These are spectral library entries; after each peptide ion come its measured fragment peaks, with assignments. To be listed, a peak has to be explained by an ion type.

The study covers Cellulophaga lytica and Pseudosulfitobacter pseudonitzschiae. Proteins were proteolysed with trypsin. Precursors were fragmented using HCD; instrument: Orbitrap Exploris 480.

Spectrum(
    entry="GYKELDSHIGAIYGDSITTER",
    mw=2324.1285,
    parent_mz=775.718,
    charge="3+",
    data=[(110.07,14,"immonium H"),(136.08,20,"immonium Y"),(175.12,9,"y1"),(193.10,28,"a2"),(221.09,5,"b2"),(225.10,5,"internal-SH"),(242.15,5,"internal-IGA"),(292.17,3,"internal-YK"),(338.18,3,"internal-SHI"),(340.12,3,"internal-DSH"),(349.19,4,"b3"),(405.21,5,"y3"),(453.21,6,"internal-LDSH"),(456.71,4,"b8-H2O^2"),(460.22,4,"b4-H2O"),(465.72,41,"b8^2"),(478.23,16,"b4"),(506.26,17,"y4"),(521.25,4,"y9^2"),(522.26,11,"b9^2"),(541.76,3,"b10-H2O^2"),(550.77,24,"b10^2"),(568.78,3,"y10-H2O^2"),(577.28,5,"b11-H2O^2"),(586.29,62,"b11^2"),(591.32,7,"b5"),(619.34,9,"y5"),(642.83,24,"b12^2"),(702.36,8,"y19^3"),(706.37,36,"y6"),(724.36,9,"b13^2"),(752.87,3,"b14^2"),(766.88,5,"y14^2"),(769.72,5,"p-H2O^3"),(770.04,6,"p-NH3^3"),(821.40,18,"y7"),(867.93,8,"y16^2"),(878.42,75,"y8"),(902.44,4,"a8"),(912.42,3,"b8-H2O"),(924.47,12,"y17^2"),(930.43,21,"b8"),(979.98,5,"y18-H2O^2"),(980.48,8,"y18-NH3^2"),(988.98,26,"y18^2"),(1041.48,100,"y9"),(1044.52,4,"y19-NH3^2"),(1053.03,13,"y19^2"),(1154.57,24,"y10"),(1225.61,13,"y11"),(1282.63,62,"y12"),(1395.71,12,"y13")]
)
Reliability: 99%

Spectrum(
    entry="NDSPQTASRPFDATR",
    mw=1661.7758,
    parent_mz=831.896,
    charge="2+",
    data=[(175.12,11,"y1"),(226.12,3,"internal-PQ"),(230.08,5,"b2"),(259.14,1,"y2-NH3"),(276.17,1,"y2"),(317.11,2,"b3"),(327.17,1,"internal-PQT"),(330.18,1,"y3-NH3"),(347.20,44,"y3"),(462.23,1,"y4"),(561.29,1,"y10^2"),(665.33,6,"y12-NH3^2"),(673.84,6,"y12^2"),(706.35,11,"y6"),(708.36,4,"y13-H2O^2"),(708.85,4,"y13-NH3^2"),(717.36,99,"y13^2"),(717.86,100,"y13^2 isotope"),(822.89,8,"p-H2O^2"),(823.38,27,"p-NH3^2"),(932.46,4,"y8-NH3"),(957.44,5,"b9"),(1003.49,4,"y9-NH3"),(1104.53,4,"y10-NH3"),(1299.56,1,"b12-NH3"),(1316.59,24,"b12"),(1329.66,4,"y12-NH3"),(1488.66,2,"b14"),(1489.68,3,"b14 isotope")]
)
Reliability: 99%

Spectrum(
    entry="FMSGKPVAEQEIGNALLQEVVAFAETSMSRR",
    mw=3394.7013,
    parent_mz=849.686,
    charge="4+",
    data=[(101.07,4,"immonium Q"),(102.06,4,"immonium E"),(104.05,3,"immonium M"),(120.08,17,"immonium F"),(186.12,4,"internal-GK"),(197.13,3,"internal-PV"),(243.11,3,"internal-GNA"),(251.12,37,"a2"),(258.11,6,"internal-EQ"),(268.17,2,"internal-PVA"),(273.16,5,"internal-SGK"),(279.12,13,"b2"),(285.15,2,"internal-IGN"),(356.19,3,"internal-IGNA"),(366.15,3,"b3"),(404.20,2,"internal-MSGK"),(458.19,2,"internal-AEQE"),(529.26,6,"b10-H2O^2"),(529.75,3,"b10-NH3^2"),(538.26,9,"b10^2"),(551.27,5,"b5"),(593.79,4,"b11-H2O^2"),(602.79,13,"b11^2"),(627.82,3,"y11^2"),(628.32,3,"y11^2 isotope"),(654.31,4,"internal-PVAEQE"),(677.35,8,"y12^2"),(737.37,3,"y6"),(741.87,13,"y13^2"),(747.38,5,"b7"),(771.38,2,"b15-H2O^2"),(780.38,12,"b15^2"),(796.91,3,"y14-H2O^2"),(805.90,30,"y14^2"),(818.42,7,"b8"),(845.43,3,"p-NH3^4"),(862.45,58,"y15^2"),(910.47,3,"y16-NH3^2"),(918.99,47,"y16^2"),(947.47,11,"b9"),(954.51,20,"y17^2"),(1003.03,2,"y18-NH3^2"),(1011.53,29,"y18^2"),(1031.53,11,"y19-NH3^2"),(1040.04,100,"y19^2"),(1067.50,2,"y9-NH3"),(1075.53,7,"b10"),(1088.07,5,"y20-NH3^2"),(1096.59,36,"y20^2"),(1152.59,9,"y21-NH3^2"),(1161.11,13,"y21^2"),(1187.54,2,"b11-NH3"),(1204.57,17,"b11"),(1216.63,2,"y22-NH3^2"),(1225.14,3,"y22^2"),(1317.65,4,"b12"),(1325.17,4,"y24^2"),(1423.23,5,"y26^2")]
)
Reliability: 99%